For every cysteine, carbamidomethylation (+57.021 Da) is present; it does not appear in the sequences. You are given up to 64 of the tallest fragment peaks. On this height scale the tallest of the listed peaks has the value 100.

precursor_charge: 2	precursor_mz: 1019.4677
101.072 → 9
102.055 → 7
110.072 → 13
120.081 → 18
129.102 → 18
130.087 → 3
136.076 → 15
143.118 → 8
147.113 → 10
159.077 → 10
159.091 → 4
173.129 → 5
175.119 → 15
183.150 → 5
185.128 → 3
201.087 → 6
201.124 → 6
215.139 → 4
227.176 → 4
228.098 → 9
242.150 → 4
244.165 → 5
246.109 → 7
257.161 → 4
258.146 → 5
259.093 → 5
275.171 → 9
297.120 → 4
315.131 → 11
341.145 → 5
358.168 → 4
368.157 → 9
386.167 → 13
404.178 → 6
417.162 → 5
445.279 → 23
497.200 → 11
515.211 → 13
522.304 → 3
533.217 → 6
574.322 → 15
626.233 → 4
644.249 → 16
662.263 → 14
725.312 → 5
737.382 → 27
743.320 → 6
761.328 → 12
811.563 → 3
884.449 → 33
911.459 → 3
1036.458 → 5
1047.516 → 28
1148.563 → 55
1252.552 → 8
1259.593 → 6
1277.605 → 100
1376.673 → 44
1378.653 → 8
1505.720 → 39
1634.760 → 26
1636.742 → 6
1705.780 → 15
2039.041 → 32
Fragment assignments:
- 101.072: imm Q
- 102.055: imm E
- 120.081: imm F
- 129.102: y1-H2O
- 130.087: y1-NH3
- 136.076: imm Y
- 147.113: y1
- 159.077: b2
- 201.087: int AE
- 228.098: b3-H2O
- 242.150: int LQ
- 246.109: b3
- 257.161: y2-H2O
- 258.146: y2-NH3
- 259.093: int EE
- 275.171: y2
- 315.131: b4-H2O
- 386.167: b5-H2O
- 404.178: b5
- 417.162: int SAEE
- 445.279: y4
- 497.200: int FYEG
- 515.211: b6-H2O
- 533.217: b6
- 574.322: y5
- 644.249: b7-H2O
- 662.263: b7
- 737.382: y6
- 743.320: b8-H2O
- 761.328: b8
- 884.449: y7
- 1047.516: y8
- 1148.563: y9
- 1259.593: y10-H2O
- 1277.605: y10
- 1376.673: y11
- 1505.720: y12
- 1634.760: y13
Best match: TGSSAEEVETYFYEGLQK 99%
Modified residues: none; Theoretical neutral mass: 2036.9215 Da; Error: -0.3 ppm; Intensity explained: 78%; Bonds covered: 14 of 17; From protein: UTP20 small subunit processome component (UTP20, A0A8V0YC22); Location: 37-54; Protein's organism: Gallus gallus; Order not fixed by the main ion series: T1-G2, S4-A5, G15-L16

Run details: The sample was taken from Gallus gallus. Experimental condition: material: mitotic chromosome scaffold; silac mix: SMC2 on versus SMC2 off. Protease: trypsin. MS used: LTQ Orbitrap Velos.